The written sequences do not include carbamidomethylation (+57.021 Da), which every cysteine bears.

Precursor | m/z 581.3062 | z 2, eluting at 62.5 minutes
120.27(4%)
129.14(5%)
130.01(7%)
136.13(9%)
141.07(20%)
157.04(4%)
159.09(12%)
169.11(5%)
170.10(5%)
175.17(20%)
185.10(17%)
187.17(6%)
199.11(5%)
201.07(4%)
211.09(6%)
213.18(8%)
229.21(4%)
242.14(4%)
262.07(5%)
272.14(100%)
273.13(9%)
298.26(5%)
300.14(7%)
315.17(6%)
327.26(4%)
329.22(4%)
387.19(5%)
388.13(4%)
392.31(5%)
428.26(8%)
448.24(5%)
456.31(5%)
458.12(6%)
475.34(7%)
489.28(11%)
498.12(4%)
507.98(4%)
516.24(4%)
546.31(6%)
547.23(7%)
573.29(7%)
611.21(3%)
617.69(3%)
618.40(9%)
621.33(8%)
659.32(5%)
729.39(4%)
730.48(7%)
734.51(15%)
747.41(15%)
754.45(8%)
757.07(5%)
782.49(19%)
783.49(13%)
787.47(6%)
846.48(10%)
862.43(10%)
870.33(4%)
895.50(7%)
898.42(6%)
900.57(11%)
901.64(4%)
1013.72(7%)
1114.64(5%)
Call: IWQIYADPR
How sure: high
Next best: nothing close
Mods: none; Theoretical neutral mass: 1160.5978 Da; Bond coverage: 5 of 8; Protein match: Activator of Hsp90 ATPase homologue 1/2-like C-terminal domain-containing protein (MSMEG_6760, A0R731); Organism: Mycolicibacterium smegmatis; Observed mass: 1160.598 Da
What each peak is: 136.13 (imm Y), 157.04 (y1-H2O), 159.09 (imm W), 175.17 (y1), 272.14 (y2 or a2), 300.14 (b2), 387.19 (y3), 428.26 (b3), 621.33 (y5), 734.51 (y6), 747.41 (a6), 862.43 (y7)

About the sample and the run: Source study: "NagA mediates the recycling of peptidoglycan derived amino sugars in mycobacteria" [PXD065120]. Taxon: Mycolicibacterium smegmatis. The sample: material: whole cells; medium: Middlebrook 7H9; time: mid-exponential phase (OD600 0.8); genotype: nagA deletion mutant. The digestion used trypsin. What were the spectra measured on? Orbitrap Fusion. Fragment masses are of low resolution, good to about 0.5 m/z.